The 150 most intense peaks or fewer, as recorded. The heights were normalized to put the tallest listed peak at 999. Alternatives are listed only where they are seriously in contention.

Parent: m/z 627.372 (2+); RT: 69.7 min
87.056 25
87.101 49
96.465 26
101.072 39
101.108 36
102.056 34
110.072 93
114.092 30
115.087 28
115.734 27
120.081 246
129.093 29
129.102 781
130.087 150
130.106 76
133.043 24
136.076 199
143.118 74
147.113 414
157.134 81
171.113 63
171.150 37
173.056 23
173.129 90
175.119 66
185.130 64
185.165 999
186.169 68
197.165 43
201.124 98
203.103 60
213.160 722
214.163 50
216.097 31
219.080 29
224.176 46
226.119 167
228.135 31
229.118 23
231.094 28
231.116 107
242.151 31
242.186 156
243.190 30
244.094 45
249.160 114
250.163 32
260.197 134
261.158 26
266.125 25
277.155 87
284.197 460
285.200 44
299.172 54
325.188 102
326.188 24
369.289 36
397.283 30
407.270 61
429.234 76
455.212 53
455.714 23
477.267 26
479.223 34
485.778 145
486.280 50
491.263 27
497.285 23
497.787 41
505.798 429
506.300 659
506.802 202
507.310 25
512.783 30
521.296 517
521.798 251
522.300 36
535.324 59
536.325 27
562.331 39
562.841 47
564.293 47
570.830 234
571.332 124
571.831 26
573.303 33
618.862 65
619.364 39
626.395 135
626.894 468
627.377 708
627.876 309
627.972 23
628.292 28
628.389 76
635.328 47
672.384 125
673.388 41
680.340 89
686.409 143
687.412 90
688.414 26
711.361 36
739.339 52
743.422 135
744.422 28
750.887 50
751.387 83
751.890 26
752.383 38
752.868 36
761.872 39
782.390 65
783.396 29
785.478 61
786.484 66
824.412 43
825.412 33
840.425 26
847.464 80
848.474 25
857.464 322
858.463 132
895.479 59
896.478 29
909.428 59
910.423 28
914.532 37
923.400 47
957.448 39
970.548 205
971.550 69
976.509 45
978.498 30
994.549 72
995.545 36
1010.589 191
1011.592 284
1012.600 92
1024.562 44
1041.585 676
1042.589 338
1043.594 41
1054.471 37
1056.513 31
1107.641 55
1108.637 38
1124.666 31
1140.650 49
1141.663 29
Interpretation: IVALNAHQFLK
How sure: 99%
Cleavages seen: 10 of 10 | Protein match: rRNA 2'-O-methyltransferase fibrillarin (fib1, A1BQ81) | Protein's organism: Pristionchus pacificus | Measured neutral mass: 1252.729 Da | Residues whose order the peaks leave open: none
Ions assigned: 185.17 a2 | 129.10 y1-H2O | 213.16 b2 | 627.38 prec++ | 1041.59 y9 | 521.30 y9++ | 284.20 b3 | 147.11 y1 | 1042.59 y9 13C | 857.46 y7 | 627.88 prec++ 13C | 521.80 y9++ 13C | 120.08 immonium F | 570.83 y10++ | 970.55 y8 | 242.19 y2-H2O | 130.09 y1-NH3 | 485.78 y8++ | 743.42 y6 | 260.20 y2 | 858.46 y7 13C | 672.38 y5 | 571.33 y10++ 13C | 110.07 immonium H | 157.13 internal AL-CO | 130.11 y1-H2O 13C | 429.23 y7++ | 143.12 internal VA-CO | 994.55 b9 | 971.55 y8 13C | 186.17 a2 13C | 618.86 prec-NH3++ | 185.13 internal AL | 171.11 internal VA | 407.27 y3 | 535.32 y4 | 1107.64 b10 | 299.17 internal ALN | 486.28 y8++ 13C | 214.16 b2 13C | 1140.65 y10 | 1024.56 y9-NH3 | 285.20 b3 13C | 673.39 y5 13C | 1043.59 y9 13C2 | 619.36 prec-NH3++ 13C | 101.07 immonium Q | 1108.64 b10 13C | 522.30 y9++ 13C2 | 369.29 a4 | 995.55 b9 13C | 101.11 immonium K | 228.14 internal LN | 512.78 y9-NH3++ | 243.19 y2-H2O 13C | 397.28 b4 | 1141.66 y10 13C | 744.42 y6 13C | 536.33 y4 13C | 477.27 y8-NH3++ | 261.16 internal FL | 571.83 y10++ 13C2 | 87.06 immonium N | 266.13 internal HQ

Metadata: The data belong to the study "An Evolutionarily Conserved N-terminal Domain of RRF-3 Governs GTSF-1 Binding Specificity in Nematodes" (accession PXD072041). The study's record names Caenorhabditis briggsae and Pristionchus pacificus. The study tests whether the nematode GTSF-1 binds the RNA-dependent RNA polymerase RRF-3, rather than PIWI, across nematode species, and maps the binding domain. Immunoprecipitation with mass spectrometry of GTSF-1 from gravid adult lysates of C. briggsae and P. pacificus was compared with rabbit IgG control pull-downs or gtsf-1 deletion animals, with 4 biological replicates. Recorded for this sample: material: whole animals (gravid adults); genotype: wild type; treatment: IgG control (rabbit IgG); time: adult; extract: immunoprecipitation. Digestion: trypsin. The instrument in this experiment was Q Exactive Plus; ions were fragmented by HCD.